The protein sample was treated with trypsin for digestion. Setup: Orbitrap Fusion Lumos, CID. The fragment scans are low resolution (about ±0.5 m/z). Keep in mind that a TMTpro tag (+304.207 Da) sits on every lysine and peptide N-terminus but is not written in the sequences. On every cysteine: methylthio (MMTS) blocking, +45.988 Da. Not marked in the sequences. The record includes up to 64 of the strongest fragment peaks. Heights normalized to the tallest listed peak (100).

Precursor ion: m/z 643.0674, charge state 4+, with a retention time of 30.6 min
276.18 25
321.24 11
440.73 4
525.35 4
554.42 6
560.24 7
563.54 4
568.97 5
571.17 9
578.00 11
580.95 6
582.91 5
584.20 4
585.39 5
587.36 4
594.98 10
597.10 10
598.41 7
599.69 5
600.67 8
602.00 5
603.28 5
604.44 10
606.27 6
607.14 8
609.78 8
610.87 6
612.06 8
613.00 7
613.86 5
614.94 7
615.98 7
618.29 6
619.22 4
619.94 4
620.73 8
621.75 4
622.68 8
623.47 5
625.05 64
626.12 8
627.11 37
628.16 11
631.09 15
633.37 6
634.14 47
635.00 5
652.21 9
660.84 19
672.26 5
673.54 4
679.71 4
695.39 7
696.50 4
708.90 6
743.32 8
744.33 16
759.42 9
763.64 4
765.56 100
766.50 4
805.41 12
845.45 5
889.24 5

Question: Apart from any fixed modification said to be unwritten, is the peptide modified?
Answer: Yes, it is modified: oxidation on M12.

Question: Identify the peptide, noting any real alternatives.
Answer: GYLGPPHQGPPM[Oxidation]HHASGHDTR
Certainty: 99%

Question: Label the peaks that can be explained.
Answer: b(19)+++ at 765.56, y(2) at 276.18, y(11)++ at 631.09, b(8)++ at 578.00, y(7) at 743.32, b(14)+++ at 609.78, b(4) at 695.39, b(13)++ at 845.45, y(6) at 672.26, y(10)++ at 582.91, y(5) at 585.39, b(4) iso1 at 696.50, b(2) at 525.35

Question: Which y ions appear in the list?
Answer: y2, y5, y6, y7, y10 and y11.